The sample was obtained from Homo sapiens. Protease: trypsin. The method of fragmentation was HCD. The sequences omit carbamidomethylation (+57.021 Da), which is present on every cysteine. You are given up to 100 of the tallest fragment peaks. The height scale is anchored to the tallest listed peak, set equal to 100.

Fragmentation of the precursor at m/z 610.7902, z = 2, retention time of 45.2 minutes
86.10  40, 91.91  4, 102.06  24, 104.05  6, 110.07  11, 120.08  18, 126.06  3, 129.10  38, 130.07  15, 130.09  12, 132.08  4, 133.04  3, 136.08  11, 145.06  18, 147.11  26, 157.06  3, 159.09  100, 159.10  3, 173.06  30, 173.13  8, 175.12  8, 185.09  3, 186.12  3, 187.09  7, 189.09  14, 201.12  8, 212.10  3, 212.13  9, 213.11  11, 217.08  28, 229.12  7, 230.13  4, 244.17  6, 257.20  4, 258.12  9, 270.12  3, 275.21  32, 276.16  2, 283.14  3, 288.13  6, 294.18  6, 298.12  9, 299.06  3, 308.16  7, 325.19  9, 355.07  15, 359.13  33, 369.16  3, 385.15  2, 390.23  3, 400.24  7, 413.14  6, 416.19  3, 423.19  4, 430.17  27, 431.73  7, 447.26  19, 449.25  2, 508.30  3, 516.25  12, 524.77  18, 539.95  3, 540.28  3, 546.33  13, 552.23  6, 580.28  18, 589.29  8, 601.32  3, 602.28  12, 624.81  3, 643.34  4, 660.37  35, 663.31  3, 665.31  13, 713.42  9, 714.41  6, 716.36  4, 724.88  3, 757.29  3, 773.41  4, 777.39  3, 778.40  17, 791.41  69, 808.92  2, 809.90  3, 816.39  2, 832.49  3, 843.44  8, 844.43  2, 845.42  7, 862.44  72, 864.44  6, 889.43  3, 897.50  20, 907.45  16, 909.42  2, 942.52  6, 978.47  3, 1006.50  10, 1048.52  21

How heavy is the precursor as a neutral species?
It comes to 1219.566 Da, via (m/z − 1.00728) × 2.

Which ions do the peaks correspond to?
147.11 = y1 | 275.21 = y2 | 390.23 = y3 | 447.26 = y4 | 660.37 = y6 | 791.41 = y7 | 862.44 = y8 | 431.73 = y8(2+) | 1048.52 = y9 | 524.77 = y9(2+) | 173.06 = b1 | 359.13 = b2 | 430.17 = b3 | 129.10 = y1-H2O | 130.09 = y1-NH3 | 257.20 = y2-H2O | 643.34 = y6-NH3 | 844.43 = y8-H2O | 845.42 = y8-NH3 | 516.25 = y9-NH3(2+) | 757.29 = b6-NH3 | 145.06 = a1 | 230.13 = int WA-CO | 258.12 = int WA | 416.19 = int AMNV | 102.06 = imm E | 104.05 = imm M | 159.09 = imm W

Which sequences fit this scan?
{"(carb)-EWAMNVGDKK": "almost certain"}